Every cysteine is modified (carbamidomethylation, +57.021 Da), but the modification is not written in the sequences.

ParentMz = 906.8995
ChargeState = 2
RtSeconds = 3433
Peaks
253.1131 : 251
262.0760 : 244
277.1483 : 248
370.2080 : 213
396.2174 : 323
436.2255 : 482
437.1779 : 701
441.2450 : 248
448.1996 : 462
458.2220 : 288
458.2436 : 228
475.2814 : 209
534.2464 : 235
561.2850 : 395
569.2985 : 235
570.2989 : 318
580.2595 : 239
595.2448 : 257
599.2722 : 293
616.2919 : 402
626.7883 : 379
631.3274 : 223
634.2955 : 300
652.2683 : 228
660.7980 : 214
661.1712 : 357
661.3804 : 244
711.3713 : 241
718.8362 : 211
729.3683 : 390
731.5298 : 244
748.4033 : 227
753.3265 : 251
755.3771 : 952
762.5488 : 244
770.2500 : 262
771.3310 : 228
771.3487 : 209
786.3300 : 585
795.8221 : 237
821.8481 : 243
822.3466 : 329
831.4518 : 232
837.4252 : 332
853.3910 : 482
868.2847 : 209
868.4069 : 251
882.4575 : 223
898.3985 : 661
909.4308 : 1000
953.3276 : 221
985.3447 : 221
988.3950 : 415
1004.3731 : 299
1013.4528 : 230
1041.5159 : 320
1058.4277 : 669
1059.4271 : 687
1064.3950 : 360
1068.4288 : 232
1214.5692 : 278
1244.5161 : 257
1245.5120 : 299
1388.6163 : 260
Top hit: GLAQAGAWACFDEFNR
Estimated probability: 85%
Mods: only the fixed ones | Monoisotopic mass: 1811.8050 Da | Intensity explained: 28% | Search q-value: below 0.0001 | Neutral mass: 1811.784 Da | Residues the ladder does not order: G1-L2, G6-A7, A9-E13, F14-R16
Ion assignments:
370.2080 b4
436.2255 y3
441.2450 b5
569.2985 b7
755.3771 b8
786.3300 y13^2
821.8481 y14^2
822.3466 y14^2 13C
898.3985 precursor-NH3^2
1058.4277 y8
1059.4271 y8 13C
1244.5161 y9
1245.5120 y9 13C

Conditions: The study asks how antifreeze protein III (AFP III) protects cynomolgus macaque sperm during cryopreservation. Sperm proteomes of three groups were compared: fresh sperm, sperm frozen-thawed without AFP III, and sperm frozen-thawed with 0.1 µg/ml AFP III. Experimental condition: organism: Macaca fascicularis; material: sperm. Proteolysis was carried out with trypsin. The mass spectrometer used for acquisition was timsTOF Pro.